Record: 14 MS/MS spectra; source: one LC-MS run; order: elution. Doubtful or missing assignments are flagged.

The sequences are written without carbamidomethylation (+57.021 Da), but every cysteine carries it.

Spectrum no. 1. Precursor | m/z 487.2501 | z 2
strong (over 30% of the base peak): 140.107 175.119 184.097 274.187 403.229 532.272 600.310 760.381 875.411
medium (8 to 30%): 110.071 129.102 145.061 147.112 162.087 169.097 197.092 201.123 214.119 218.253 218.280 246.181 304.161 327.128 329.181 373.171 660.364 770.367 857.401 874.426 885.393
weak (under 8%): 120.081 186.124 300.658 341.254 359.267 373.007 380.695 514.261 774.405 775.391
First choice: VNK[+100.0160]EVER, 0.99
Fragment assignments: 175.12 -> y1, 186.12 -> a2, 197.09 -> b2-NH3, 214.12 -> b2, 304.16 -> y2, 380.70 -> y5^2, 403.23 -> y3, 514.26 -> y4-H2O, 532.27 -> y4, 760.38 -> y5, 857.40 -> y6-NH3, 874.43 -> y6

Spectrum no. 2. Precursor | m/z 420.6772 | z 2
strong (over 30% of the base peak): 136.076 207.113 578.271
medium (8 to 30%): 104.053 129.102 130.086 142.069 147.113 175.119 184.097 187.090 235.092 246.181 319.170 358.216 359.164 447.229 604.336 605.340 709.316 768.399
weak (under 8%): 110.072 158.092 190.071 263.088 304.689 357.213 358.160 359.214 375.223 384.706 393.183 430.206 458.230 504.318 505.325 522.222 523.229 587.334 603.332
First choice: MMMQSGR, 0.85
Fragment assignments: 104.05 -> immonium M, 158.09 -> y1-NH3, 175.12 -> y1, 235.09 -> a2, 263.09 -> b2, 319.17 -> y3, 430.21 -> y4-NH3, 447.23 -> y4, 578.27 -> y5, 709.32 -> y6

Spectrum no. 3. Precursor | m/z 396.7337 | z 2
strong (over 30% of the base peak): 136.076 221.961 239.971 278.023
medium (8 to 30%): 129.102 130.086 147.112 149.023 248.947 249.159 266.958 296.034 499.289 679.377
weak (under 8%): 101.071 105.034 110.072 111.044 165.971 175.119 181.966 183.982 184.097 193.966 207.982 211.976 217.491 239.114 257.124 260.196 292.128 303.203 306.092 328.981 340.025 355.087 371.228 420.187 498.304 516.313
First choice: LYGAQIK, 0.85
Fragment assignments: 101.07 -> immonium Q, 129.10 -> y1-H2O, 130.09 -> y1-NH3, 136.08 -> immonium Y, 147.11 -> y1, 249.16 -> a2, 257.12 -> int. GAQ, 260.20 -> y2, 292.13 -> int. YGA, 371.23 -> y3-NH3, 420.19 -> int. YGAQ, 499.29 -> y5-NH3, 516.31 -> y5, 679.38 -> y6

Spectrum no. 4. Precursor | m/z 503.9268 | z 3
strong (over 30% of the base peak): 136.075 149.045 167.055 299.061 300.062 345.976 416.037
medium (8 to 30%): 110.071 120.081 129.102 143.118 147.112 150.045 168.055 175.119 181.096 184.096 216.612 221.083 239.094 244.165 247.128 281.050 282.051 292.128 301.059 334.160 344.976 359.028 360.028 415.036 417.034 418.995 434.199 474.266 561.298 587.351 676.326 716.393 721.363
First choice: LVHGQEGLDSAK[+100.0160]R, 0.90
Fragment assignments: 110.07 -> immonium H, 175.12 -> y1, 474.27 -> y3, 561.30 -> y4, 676.33 -> y5, 721.36 -> b7

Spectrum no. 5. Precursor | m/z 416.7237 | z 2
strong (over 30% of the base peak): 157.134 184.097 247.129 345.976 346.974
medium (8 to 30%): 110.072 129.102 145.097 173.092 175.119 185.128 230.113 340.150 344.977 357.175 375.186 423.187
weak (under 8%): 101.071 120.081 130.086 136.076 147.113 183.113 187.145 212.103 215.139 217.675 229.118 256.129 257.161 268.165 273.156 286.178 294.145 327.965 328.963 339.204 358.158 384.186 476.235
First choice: no reliable match

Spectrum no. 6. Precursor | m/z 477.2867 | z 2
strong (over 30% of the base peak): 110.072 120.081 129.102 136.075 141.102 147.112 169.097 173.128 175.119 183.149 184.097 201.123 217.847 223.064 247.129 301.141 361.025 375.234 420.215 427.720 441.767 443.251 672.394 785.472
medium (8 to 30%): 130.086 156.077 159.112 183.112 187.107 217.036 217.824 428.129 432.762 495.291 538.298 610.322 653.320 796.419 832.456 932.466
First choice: APLTK[+100.0160]PVK, 0.80
Fragment assignments: 129.10 -> y1-H2O, 130.09 -> y1-NH3, 141.10 -> a2, 147.11 -> y1, 169.10 -> b2, 432.76 -> y7-H2O^2, 441.77 -> y7^2, 443.25 -> int. LTK[+100.0160], 672.39 -> y5, 785.47 -> y6

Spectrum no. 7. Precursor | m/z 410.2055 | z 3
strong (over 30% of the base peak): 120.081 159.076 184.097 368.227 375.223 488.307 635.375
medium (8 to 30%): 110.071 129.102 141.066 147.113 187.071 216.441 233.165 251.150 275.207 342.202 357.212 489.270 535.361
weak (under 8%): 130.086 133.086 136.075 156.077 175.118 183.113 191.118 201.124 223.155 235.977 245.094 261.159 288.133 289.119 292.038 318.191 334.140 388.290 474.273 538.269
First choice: no reliable match

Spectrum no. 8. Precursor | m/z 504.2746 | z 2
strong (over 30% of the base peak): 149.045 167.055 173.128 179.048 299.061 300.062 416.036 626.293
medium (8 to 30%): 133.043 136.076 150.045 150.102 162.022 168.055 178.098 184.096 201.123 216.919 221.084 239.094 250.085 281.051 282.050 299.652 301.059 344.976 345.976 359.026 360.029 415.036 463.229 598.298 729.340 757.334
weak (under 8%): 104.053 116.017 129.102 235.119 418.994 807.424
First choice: not identified

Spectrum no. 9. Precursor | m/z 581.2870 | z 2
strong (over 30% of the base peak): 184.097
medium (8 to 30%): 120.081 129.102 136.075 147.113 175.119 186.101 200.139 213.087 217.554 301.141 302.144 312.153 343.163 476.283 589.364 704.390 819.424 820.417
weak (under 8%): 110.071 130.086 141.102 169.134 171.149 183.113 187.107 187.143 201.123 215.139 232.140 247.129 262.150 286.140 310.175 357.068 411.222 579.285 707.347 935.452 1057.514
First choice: NK[+100.0160]DDLTLSR, 0.85
Fragment assignments: 175.12 -> y1, 262.15 -> y2, 343.16 -> b2, 476.28 -> y4, 589.36 -> y5, 704.39 -> y6, 819.42 -> y7

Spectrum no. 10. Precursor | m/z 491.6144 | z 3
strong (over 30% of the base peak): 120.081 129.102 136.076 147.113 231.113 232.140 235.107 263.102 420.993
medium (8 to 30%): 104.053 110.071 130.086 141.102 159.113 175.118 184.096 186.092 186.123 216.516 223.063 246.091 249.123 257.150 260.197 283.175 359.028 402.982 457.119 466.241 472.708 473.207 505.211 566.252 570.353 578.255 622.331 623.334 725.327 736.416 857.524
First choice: DFAPGKPLKCVIK, 0.90
Fragment assignments: 120.08 -> immonium F, 129.10 -> y1-H2O, 130.09 -> y1-NH3, 147.11 -> y1, 235.11 -> a2, 260.20 -> y2, 263.10 -> b2, 283.18 -> int. PGK, 570.35 -> y10^2, 857.52 -> y7

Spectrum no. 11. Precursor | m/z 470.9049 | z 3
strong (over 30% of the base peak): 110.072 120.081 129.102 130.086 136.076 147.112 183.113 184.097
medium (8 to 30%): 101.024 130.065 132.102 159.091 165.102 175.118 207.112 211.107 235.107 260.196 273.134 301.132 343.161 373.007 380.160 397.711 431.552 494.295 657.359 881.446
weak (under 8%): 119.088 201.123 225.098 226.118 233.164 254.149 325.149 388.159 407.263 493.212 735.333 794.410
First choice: unknown

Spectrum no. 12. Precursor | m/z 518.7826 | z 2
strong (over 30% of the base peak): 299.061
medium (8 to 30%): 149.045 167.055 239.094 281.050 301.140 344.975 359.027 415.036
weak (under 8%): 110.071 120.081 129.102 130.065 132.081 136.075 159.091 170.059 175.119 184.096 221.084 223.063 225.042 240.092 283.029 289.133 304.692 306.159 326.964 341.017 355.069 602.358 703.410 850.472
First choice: WFTSQVIR, 0.85
Fragment assignments: 120.08 -> immonium F, 159.09 -> immonium W, 175.12 -> y1, 306.16 -> a2, 602.36 -> y5, 703.41 -> y6, 850.47 -> y7

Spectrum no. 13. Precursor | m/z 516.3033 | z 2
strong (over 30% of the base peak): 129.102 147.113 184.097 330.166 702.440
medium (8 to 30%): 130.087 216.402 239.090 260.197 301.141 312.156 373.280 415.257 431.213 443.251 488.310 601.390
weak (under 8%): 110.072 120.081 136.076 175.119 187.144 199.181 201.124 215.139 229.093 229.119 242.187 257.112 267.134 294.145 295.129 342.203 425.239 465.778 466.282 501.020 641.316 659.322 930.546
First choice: TTLDK[+100.0160]LLK, 0.85
Fragment assignments: 129.10 -> y1-H2O, 130.09 -> y1-NH3, 147.11 -> y1, 242.19 -> y2-H2O, 260.20 -> y2, 330.17 -> b5^2, 373.28 -> y3, 415.26 -> y6^2, 431.21 -> b4, 443.25 -> b7^2, 465.78 -> y7^2, 466.28 -> y7^2 M+1, 601.39 -> y4, 641.32 -> b5-H2O, 659.32 -> b5, 930.55 -> y7

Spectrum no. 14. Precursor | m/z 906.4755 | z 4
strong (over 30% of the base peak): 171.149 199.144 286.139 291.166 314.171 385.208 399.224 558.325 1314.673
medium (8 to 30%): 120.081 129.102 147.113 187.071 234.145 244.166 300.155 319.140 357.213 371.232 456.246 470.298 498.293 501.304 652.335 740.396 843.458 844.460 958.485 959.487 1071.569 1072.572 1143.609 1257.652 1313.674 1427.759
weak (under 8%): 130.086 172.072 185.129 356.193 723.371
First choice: unknown

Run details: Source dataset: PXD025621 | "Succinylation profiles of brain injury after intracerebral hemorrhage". Organism(s): Mus musculus. Sample details: strain: C57BL/6; material: brain tissue; treatment: sham (saline injection); time: 3 days after surgery; extract: succinyllysine-enriched peptides. Proteins were proteolysed with trypsin. Spectra were acquired by HCD fragmentation; the instrument was Q Exactive HF.